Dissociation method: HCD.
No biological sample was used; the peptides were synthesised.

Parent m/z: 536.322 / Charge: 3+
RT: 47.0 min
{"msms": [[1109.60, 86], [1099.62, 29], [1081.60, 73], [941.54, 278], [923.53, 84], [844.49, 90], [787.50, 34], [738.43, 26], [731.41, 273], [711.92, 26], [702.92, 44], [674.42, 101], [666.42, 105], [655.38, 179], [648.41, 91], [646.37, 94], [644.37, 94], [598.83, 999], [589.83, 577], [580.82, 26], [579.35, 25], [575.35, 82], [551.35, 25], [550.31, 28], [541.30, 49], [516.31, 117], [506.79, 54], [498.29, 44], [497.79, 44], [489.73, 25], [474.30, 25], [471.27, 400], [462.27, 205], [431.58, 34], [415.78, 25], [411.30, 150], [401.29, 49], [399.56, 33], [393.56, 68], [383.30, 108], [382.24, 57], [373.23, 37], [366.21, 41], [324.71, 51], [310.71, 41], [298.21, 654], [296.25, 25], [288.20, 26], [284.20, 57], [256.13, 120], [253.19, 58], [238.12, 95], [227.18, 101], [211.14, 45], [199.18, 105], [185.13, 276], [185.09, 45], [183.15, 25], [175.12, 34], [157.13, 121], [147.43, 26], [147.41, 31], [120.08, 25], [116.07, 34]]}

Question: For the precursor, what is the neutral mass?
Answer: The neutral mass is 1605.944 Da, from (m/z − 1.00728) × 3.

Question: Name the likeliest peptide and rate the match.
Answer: LALLPSAPLSQDLIR
Assignment confidence: confident, 99%

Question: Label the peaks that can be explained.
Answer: a2 157.13, y1 175.12, internal LP-CO 183.15, internal PS 185.09, b2 185.13, internal LL-CO 199.18, internal LP 211.14, internal LL 227.18, internal PSA-H2O 238.12, internal PSA 256.13, y2 288.20, b3 298.21, y6^2 366.21, a4 383.30, y3 401.29, b4 411.30, y8-H2O^2 462.27, y8^2 471.27, y9-H2O^2 497.79, y9-H2O^2+i 498.29, y9^2 506.79, y4 516.31, y10-H2O^2 541.30, y10^2 550.31, y11-H2O^2 589.83, y11^2 598.83, y5 644.37, y12-H2O^2 646.37, b7-H2O 648.41, y12^2 655.38, b7 666.42, y13-H2O^2 702.92, y13^2 711.92, y6 731.41, y14-H2O^2 738.43, y7 844.49, y8-H2O 923.53, y8 941.54, y10-H2O 1081.60, y10 1099.62

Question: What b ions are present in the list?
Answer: b2, b3, b4 and b7.

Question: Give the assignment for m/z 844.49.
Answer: Peak m/z 844.49 -> y7: the last 7 residues (LSQDLIR), charge 1+.

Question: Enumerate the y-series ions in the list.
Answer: y1, y2, y3, y4, y5, y6, y7, y8, y9, y10, y11, y12 and y13.